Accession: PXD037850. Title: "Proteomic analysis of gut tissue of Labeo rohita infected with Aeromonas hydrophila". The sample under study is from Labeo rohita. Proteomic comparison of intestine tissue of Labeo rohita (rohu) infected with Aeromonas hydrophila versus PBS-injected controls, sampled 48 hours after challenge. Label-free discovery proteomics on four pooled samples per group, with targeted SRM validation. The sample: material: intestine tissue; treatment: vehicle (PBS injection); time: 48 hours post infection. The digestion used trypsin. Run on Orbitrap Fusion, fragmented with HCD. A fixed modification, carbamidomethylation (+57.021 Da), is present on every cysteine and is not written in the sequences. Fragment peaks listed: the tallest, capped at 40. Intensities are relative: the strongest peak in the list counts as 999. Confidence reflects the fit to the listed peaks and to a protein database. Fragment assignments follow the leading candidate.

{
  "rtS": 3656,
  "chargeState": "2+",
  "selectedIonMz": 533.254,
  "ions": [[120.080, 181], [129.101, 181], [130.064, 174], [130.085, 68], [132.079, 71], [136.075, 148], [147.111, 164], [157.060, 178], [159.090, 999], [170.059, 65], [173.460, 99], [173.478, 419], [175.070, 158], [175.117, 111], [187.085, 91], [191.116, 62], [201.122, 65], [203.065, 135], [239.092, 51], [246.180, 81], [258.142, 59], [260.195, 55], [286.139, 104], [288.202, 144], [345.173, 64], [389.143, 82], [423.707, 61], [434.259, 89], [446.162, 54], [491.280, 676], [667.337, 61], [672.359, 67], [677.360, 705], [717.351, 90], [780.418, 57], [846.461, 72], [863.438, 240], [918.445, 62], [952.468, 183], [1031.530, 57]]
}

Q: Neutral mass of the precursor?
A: 1064.493 Da. Working: subtract the proton mass 1.00728 from the m/z, then multiply by 2.

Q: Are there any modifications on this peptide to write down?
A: None.

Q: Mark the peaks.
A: {"159.090": "imm W", "677.360": "y6", "491.280": "y5", "863.438": "y7", "129.101": "y1-H2O", "147.111": "y1", "175.070": "a2", "203.065": "b2", "434.259": "y4", "389.143": "b3", "246.180": "y2", "130.085": "y1-NH3", "201.122": "TV internal", "345.173": "GSTV internal", "423.707": "y7-NH3++"}

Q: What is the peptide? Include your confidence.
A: SDWWGSTVK [99%]

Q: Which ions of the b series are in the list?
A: b2 and b3.

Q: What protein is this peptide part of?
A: pancreatic elastase (ROHU_002227, A0A498NIE7), residues 190 to 198 (shared; other genes: 1).